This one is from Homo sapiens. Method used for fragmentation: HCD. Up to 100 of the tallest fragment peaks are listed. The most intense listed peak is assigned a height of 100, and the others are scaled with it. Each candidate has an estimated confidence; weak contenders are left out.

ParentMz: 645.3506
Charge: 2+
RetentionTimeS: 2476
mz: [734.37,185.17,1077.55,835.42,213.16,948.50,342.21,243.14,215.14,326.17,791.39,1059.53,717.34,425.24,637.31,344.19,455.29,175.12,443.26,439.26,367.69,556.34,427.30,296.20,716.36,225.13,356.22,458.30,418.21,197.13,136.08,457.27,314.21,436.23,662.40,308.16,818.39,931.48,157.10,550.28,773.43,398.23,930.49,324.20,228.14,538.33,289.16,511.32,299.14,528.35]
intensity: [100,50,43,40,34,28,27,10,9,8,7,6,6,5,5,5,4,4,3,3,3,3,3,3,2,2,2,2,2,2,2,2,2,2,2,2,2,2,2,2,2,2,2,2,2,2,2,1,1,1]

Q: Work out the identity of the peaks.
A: [(175.12, "y1 +R"), (289.16, "y2 +N"), (436.23, "y3 +F"), (550.28, "y4 +N"), (637.31, "y5 +S"), (734.37, "y6 +P"), (367.69, "y6 2+"), (835.42, "y7 +T"), (418.21, "y7 2+"), (948.50, "y8 +L"), (1077.55, "y9 +E"), (213.16, "b2 +VI"), (342.21, "b3 +E"), (455.29, "b4 +L"), (556.34, "b5 +T"), (716.36, "y6-H2O"), (717.34, "y6-NH3"), (818.39, "y7-NH3"), (930.49, "y8-H2O"), (931.48, "y8-NH3"), (1059.53, "y9-H2O"), (324.20, "b3-H2O"), (538.33, "b5-H2O"), (185.17, "a2"), (314.21, "a3"), (427.30, "a4"), (528.35, "a5"), (197.13, "int(LT-H2O)"), (215.14, "int(LT)"), (225.13, "int(IE-H2O)"), (243.14, "int(IE)"), (299.14, "int(PSN)"), (326.17, "int(ELT-H2O)"), (344.19, "int(ELT)"), (356.22, "int(IEL)"), (457.27, "int(IELT)")]

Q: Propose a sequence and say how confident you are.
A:
  VIELTPSNFNR - 99%

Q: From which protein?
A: Protein disulfide-isomerase A6 (PDIA6, Q15084), residues 27 to 37.